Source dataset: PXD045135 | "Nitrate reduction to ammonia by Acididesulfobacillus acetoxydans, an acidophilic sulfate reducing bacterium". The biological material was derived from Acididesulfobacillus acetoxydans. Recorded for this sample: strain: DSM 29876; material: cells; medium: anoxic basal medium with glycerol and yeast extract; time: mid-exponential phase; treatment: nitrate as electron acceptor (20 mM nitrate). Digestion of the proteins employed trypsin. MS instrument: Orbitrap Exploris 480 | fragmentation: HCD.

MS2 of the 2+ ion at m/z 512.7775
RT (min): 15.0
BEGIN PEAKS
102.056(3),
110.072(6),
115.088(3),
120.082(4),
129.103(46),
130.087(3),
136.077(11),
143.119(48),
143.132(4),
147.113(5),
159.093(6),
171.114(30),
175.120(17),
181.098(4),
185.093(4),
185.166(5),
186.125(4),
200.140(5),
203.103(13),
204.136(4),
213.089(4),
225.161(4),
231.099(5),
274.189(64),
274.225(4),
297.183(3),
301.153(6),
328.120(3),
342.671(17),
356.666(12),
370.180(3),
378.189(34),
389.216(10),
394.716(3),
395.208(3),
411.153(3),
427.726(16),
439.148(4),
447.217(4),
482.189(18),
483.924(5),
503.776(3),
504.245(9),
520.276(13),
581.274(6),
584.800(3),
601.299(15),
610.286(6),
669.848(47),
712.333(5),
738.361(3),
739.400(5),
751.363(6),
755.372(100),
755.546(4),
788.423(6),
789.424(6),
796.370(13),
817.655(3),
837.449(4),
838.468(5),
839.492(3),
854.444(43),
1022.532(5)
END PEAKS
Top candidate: GLVAT[-18.0106]PDDVR
P(correct): 90%
Modified residues: dehydration on T5
Calculated monoisotopic mass: 1023.5349 Da
Precursor mass error: +5.4 ppm
Intensity explained: 57%
Cleavages seen: 8 of 9
Source protein: Glycerol-3-phosphate dehydrogenase (DEACI_1302, A0A8S0W7E1)
Protein's organism: Acididesulfobacillus acetoxydans
Residues the ladder does not order: G1-L2
Assigned peaks: 143.12 -> a2, 171.11 -> b2, 175.12 -> y1, 181.10 -> int T[-18.0106]P, 185.09 -> int PD-CO, 213.09 -> int PD, 274.19 -> y2, 301.15 -> y5++, 342.67 -> y6++, 378.19 -> y7++, 389.22 -> y3, 411.15 -> int T[-18.0106]PDD, 427.73 -> y8++, 503.78 -> parent-H2O++, 504.25 -> y4, 601.30 -> y5, 751.36 -> b8, 755.37 -> y7, 854.44 -> y8